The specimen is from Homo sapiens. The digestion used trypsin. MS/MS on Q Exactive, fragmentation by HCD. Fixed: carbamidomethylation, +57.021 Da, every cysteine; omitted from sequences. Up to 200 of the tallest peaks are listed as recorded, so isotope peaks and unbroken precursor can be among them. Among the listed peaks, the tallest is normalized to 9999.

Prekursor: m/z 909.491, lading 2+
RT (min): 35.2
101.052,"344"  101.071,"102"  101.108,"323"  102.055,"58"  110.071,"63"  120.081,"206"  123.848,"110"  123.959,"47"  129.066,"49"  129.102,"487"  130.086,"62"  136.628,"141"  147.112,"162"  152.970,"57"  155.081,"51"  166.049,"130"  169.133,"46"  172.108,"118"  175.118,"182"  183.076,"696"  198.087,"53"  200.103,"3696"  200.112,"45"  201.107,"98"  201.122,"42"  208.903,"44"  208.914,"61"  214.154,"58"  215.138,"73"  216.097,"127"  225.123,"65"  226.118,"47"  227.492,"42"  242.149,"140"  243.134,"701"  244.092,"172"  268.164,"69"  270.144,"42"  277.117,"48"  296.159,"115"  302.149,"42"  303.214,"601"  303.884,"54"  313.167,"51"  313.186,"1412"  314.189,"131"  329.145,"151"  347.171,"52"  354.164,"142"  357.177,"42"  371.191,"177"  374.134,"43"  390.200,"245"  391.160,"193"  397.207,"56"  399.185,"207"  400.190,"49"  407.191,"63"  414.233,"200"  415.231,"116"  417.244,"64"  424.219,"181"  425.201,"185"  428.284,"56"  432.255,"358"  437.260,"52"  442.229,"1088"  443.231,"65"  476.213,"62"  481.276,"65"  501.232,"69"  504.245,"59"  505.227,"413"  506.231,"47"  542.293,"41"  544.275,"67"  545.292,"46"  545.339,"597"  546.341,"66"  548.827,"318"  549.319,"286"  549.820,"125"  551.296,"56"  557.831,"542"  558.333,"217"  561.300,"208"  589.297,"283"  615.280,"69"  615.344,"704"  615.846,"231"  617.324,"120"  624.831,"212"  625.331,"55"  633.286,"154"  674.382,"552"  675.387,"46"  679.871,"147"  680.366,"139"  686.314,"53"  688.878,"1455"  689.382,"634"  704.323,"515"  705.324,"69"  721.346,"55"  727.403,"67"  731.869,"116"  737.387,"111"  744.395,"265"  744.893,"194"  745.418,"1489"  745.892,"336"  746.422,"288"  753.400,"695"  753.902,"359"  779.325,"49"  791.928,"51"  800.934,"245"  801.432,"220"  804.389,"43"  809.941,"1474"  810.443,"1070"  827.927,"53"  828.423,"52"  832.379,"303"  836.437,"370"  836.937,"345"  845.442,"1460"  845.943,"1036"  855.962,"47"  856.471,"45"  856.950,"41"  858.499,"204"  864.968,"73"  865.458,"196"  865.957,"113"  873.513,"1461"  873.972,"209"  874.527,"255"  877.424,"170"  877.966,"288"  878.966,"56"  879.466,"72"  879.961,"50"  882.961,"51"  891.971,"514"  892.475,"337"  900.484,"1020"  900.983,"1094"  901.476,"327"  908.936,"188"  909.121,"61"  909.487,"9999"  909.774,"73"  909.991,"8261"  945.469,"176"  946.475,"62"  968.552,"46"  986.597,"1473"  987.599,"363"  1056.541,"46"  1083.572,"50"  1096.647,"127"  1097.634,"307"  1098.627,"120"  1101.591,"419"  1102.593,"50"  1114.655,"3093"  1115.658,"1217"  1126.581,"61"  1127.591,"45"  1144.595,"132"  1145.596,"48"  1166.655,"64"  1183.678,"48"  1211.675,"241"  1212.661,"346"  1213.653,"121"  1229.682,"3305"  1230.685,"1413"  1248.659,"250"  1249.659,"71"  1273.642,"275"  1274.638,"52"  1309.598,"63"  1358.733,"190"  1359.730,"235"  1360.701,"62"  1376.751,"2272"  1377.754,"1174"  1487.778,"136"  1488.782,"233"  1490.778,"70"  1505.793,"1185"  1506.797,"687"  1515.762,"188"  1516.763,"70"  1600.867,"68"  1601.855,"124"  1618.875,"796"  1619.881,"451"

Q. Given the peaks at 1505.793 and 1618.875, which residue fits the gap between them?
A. The two peaks differ by 113.082; this matches leucine or isoleucine (L/I), residue mass 113.084.

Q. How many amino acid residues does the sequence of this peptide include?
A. It has 15 residues.

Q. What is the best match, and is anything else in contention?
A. AQLEFN[+0.9840]QIKAEIERK
Chance of being right: 99%

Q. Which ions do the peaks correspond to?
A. y1 at 147.112, y2 at 303.214, y3 at 432.255, y4 at 545.339, y5 at 674.382, y6 at 745.418, y7 at 873.513, y7^2+ at 437.260, y8 at 986.597, y9 at 1114.655, y9^2+ at 557.831, y10 at 1229.682, y10^2+ at 615.344, y11 at 1376.751, y11^2+ at 688.878, y12 at 1505.793, y12^2+ at 753.400, y13 at 1618.875, y13^2+ at 809.941, y14^2+ at 873.972, b2 at 200.103, b3 at 313.186, b4 at 442.229, b5 at 589.297, b6 at 704.323, b7 at 832.379, b8 at 945.469, b10 at 1144.595, b11 at 1273.642, b13 at 1515.762, b14^2+ at 836.437, y1-H2O at 129.102, y1-NH3 at 130.086, y3-NH3 at 415.231, y6-H2O at 727.403, y9-H2O at 1096.647, y9-NH3 at 1097.634, y9-H2O^2+ at 548.827, y9-NH3^2+ at 549.319, y10-H2O at 1211.675, y10-NH3 at 1212.661, y11-H2O at 1358.733, y11-NH3 at 1359.730, y11-H2O^2+ at 679.871, y12-H2O at 1487.778, y12-H2O^2+ at 744.395, y13-H2O at 1600.867, y13-NH3 at 1601.855, y13-H2O^2+ at 800.934, y14-H2O^2+ at 864.968, y14-NH3^2+ at 865.458, b2-NH3 at 183.076, b3-NH3 at 296.159, b4-H2O at 424.219, b4-NH3 at 425.201, b6-H2O at 686.314, b9-NH3 at 1056.541, b10-H2O at 1126.581, b14-NH3^2+ at 827.927, a2 at 172.108, a4 at 414.233, a5 at 561.300, a7 at 804.389, precursor-H2O^2+ at 900.484, precursor^2+ at 909.487, int QL-CO at 214.154, int LE-CO at 215.138, int N[+0.9840]Q-CO at 216.097, int LE-H2O at 225.123, int QL at 242.149, int LE at 243.134, int N[+0.9840]Q at 244.092, int EF at 277.117, int N[+0.9840]QI at 357.177, int QLE at 371.191, int LEF at 390.200, int FN[+0.9840]Q at 391.160, int FN[+0.9840]QI at 504.245, int LEFN[+0.9840] at 505.227, imm. Q at 101.071, imm. K at 101.108, imm. E at 102.055, imm. F at 120.081, b2 13C at 201.107, b3 13C at 314.189, b4 13C at 443.231, int LEFN[+0.9840] 13C at 506.231, y4 13C at 546.341, y9-NH3^2+ 13C at 549.820, y9^2+ 13C at 558.333, y10^2+ 13C at 615.846, y5 13C at 675.387, y11^2+ 13C at 689.382, b6 13C at 705.324, y12-H2O^2+ 13C at 744.893, y6 13C at 746.422, y12^2+ 13C at 753.902, y13-H2O^2+ 13C at 801.432, y13^2+ 13C at 810.443, b14-NH3^2+ 13C at 828.423, b14^2+ 13C at 836.937, y14-NH3^2+ 13C at 865.957, precursor-H2O^2+ 13C at 900.983, precursor^2+ 13C at 909.991, b8 13C at 946.475, y8 13C at 987.599, y9-NH3 13C at 1098.627, y9 13C at 1115.658, b10-H2O 13C at 1127.591, b10 13C at 1145.596, y10 13C at 1230.685, b11 13C at 1274.638, y11 13C at 1377.754, y12-H2O 13C at 1488.782, y12 13C at 1506.797, b13 13C at 1516.763, y13 13C at 1619.881

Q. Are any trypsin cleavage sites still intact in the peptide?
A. No cut occurred after K9 and R14, so the count is 2.

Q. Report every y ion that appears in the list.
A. y1, y2, y3, y4, y5, y6, y7, y8, y9, y10, y11, y12, y13 and y14.